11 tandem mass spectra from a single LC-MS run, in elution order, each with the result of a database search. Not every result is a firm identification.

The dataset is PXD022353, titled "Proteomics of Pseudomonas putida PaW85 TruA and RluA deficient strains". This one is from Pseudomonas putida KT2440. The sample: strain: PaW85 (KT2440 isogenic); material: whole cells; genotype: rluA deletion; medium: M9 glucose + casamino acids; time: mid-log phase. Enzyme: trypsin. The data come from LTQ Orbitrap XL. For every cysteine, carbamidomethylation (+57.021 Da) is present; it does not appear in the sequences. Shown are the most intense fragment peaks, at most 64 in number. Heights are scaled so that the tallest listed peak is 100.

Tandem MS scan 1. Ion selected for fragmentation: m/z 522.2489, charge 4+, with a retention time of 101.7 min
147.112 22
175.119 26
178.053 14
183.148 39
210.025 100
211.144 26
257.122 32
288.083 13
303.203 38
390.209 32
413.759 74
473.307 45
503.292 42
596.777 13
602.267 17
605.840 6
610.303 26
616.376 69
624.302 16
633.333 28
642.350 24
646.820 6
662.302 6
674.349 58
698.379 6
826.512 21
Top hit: FKDDASEVRSGMECGIGVK isolated at M+1
Assignment confidence: moderate
Runners-up: FKDDASEVRAGM(+15.99)ECGIGVK isolated at M+1 (very low)
What each peak is (best match):
y5 473.307
y3 303.203
y6 633.333
y1 147.112
b11++ 596.777
b12++ 662.302
y12++ 646.820

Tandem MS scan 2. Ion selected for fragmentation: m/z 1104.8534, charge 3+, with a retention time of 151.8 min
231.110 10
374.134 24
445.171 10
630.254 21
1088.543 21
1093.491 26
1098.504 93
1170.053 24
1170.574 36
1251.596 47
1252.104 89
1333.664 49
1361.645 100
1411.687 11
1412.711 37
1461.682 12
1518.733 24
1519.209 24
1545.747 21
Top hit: QFDAQGYYYSAEQSKPDHLVFLRDHPAE isolated at M+1
Assignment confidence: low
What each peak is:
y23++ 1361.645
precursor-H2O+++ 1098.504
y21++ 13C 1252.104
y21++ 1251.596
y26++ 1518.733
y20++ 1170.053
b3-NH3 374.134
b6-NH3 630.254
y19++ 1088.543
b4-NH3 445.171

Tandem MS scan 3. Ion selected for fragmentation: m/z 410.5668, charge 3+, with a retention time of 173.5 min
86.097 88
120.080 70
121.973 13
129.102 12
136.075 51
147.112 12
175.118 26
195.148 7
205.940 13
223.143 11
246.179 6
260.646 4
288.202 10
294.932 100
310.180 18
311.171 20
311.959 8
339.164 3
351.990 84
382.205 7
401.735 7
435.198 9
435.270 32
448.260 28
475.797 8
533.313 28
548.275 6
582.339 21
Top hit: YDRIVFFLR isolated at M+1
Assignment confidence: very high
Modified residues: none
Theoretical neutral mass: 1227.6764 Da
Intensity explained: 50%
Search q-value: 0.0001
Stretches of unproven order: none
What each peak is:
imm L/I 86.097
imm F 120.080
imm Y 136.075
y3 435.270
y8++ 533.313
y1 175.118
y4 582.339
y2 288.202
b3 435.198
y7++ 475.797
b4 548.275

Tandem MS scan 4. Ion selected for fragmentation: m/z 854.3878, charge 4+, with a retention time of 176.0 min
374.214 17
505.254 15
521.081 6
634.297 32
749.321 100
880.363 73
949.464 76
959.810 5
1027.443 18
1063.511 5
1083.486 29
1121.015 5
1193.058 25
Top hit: VAGQDDYKGCLILAHGAGAPMDSGFMDEMAQR isolated at M+3
Assignment confidence: high
Modified residues: only the fixed ones
Theoretical neutral mass: 3410.5152 Da
Intensity explained: 61%
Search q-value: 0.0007
Stretches of unproven order: V1-A19, P20-M21, S23-G24, M26-D27, A30-R32
What each peak is:
b19++ 949.464
y7 880.363
y5 634.297
b24++ 1193.058
y3 374.214
y4 505.254
b22++ 1121.015
b21++ 1063.511

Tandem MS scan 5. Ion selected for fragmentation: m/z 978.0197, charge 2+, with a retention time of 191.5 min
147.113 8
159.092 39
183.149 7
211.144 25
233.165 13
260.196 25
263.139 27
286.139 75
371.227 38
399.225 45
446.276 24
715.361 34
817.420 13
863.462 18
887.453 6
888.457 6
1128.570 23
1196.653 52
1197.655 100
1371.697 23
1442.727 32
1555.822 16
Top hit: IDGILADKYVQYEWLK isolated at M+1
Assignment confidence: high
Modified residues: none
Theoretical neutral mass: 1953.0248 Da
Intensity explained: 60%
Stretches of unproven order: I1-D2, D7-K8, Y9-E13
What each peak is:
b3 286.139
b4 399.225
imm W 159.092
a4 371.227
y11 1442.727
int YV 263.139
y2 260.196
y3 446.276
y10 1371.697
y8 1128.570
y14++ 863.462
y12 1555.822
y1 147.113

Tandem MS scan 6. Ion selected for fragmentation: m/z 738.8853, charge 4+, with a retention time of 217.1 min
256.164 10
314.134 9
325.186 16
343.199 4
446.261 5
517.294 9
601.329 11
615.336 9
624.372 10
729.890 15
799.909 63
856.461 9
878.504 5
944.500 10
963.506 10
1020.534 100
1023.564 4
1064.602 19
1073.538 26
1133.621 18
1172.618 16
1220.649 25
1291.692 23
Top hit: ADKPLVSLNCAALPDTLVESELFGHVR isolated at M+1
Assignment confidence: low
Runners-up: ADKPLVSLN(+0.98)CAALPDTLVESELFGHVR (very low)
What each peak is (best match):
y14++ 799.909
y9 1073.538
y10 1172.618
y8 944.500
int AAL 256.164
b6 624.372
y5 615.336
y15++ 856.461
int PDT 314.134

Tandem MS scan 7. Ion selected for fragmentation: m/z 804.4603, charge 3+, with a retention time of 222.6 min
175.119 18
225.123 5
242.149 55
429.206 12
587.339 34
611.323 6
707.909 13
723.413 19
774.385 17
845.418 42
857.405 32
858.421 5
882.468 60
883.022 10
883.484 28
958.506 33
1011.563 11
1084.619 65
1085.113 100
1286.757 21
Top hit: LQPGITLRDLVHAIPYYAIQK isolated at M+2
Assignment confidence: low
What each peak is:
y19++ 13C 1085.113
y19++ 1084.619
y7 882.468
b2 242.149
y19+++ 723.413
b13++ 707.909
b18++ 1011.563
b2-NH3 225.123

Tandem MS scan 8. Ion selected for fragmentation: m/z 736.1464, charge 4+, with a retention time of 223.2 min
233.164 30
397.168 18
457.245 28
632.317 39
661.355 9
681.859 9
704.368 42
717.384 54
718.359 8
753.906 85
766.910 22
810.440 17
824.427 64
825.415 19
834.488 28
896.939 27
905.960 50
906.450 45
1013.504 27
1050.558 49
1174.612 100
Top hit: RKLAEEHSVPPYVIFPDSTLLEMLR isolated at M+1
Assignment confidence: low
What each peak is:
y10 1174.612
b13++ 753.906
b9 1050.558
b12++ 704.368
int VPPY 457.245
b14++ 810.440
y11++ 661.355

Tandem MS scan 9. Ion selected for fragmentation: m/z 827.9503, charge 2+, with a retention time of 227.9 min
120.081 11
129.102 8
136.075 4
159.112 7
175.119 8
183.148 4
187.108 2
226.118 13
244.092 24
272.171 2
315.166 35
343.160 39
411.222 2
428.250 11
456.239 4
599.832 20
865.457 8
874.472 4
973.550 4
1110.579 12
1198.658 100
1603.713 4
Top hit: AGDVIPQVMQVVLER isolated at M+1
Assignment confidence: low
Runners-up: AGDVIPQVMQVVIER isolated at M+1 (very low)
What each peak is (best match):
y10 1198.658
b4 343.160
a4 315.166
b3 244.092
y10++ 599.832
int PQ 226.118
a5 428.250
y1 175.119
b5 456.239
y7 874.472
y8 973.550

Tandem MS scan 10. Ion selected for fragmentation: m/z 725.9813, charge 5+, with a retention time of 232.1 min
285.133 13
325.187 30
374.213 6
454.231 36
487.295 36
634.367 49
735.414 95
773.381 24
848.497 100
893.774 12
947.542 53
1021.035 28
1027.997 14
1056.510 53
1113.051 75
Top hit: GLAEGNLEYKHRTEQDAQALPLNEVLTFLQAR isolated at M+1
Assignment confidence: low
What each peak is:
y7 848.497
y6 735.414
b20++ 1113.051
b19++ 1056.510
y5 634.367
y4 487.295
int PLNE 454.231
int PLN 325.187
y3 374.213

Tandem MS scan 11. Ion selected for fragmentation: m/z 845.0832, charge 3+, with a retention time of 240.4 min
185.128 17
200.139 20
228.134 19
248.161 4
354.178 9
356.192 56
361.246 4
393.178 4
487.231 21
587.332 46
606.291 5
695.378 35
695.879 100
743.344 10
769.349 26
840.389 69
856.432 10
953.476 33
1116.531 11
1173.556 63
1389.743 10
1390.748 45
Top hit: NLQM(+15.99)PQQAGFNLGYIAYNVMDK isolated at M+2
Assignment confidence: moderate
What each peak is:
y7 840.389
y10 1173.556
b3 356.192
y8 953.476
y6 769.349
a2 200.139
b2 228.134
int IA 185.128
y9 1116.531
int PQQ 354.178
y5 606.291
y3 393.178